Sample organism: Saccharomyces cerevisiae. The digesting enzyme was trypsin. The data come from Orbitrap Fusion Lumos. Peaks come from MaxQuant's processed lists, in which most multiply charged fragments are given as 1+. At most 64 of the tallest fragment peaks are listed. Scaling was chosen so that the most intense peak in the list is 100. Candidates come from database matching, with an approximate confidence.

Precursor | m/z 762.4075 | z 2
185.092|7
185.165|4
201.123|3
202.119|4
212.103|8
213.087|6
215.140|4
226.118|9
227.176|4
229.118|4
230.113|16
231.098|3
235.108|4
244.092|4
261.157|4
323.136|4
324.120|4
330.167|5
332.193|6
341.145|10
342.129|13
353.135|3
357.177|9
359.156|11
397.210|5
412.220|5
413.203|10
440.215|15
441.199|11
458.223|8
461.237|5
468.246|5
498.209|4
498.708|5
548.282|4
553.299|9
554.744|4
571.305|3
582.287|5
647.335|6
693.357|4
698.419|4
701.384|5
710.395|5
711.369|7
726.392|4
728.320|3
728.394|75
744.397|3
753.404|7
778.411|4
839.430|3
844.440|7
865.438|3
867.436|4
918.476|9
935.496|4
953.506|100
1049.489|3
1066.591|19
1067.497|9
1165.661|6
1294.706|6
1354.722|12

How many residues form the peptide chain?
Its length is 14 residues.

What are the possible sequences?
- QTEVLPQPGLEANK (0.99)

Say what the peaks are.
y9 = 953.51, y7 = 728.39, y10 = 1066.59, b2 = 230.11, b4-H2O = 440.22, b3-NH3 = 342.13, b4-NH3 = 441.20, b3 = 359.16, b3-H2O = 341.15, int PQ = 226.12, b5-H2O = 553.30, b2-H2O = 212.10, b4 = 458.22, y7-NH3 = 711.37, p-H2O^2 = 753.40, y3 = 332.19, y12 = 1294.71, b2-NH3 = 213.09, y11 = 1165.66, y4 = 461.24, y9-H2O^2 = 468.25, int TEV = 330.17, int PGLEAN = 582.29, int PGLE = 397.21, int EV = 229.12, b7-H2O = 778.41, y2 = 261.16, a2 = 202.12, y9-H2O = 935.50, b5 = 571.31, int EV-CO = 201.12, int TE = 231.10, y8-NH3 = 839.43

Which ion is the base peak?
The peak at m/z 953.506 is the ion y9, which here means the last 9 residues (PQPGLEANK), charge 1+.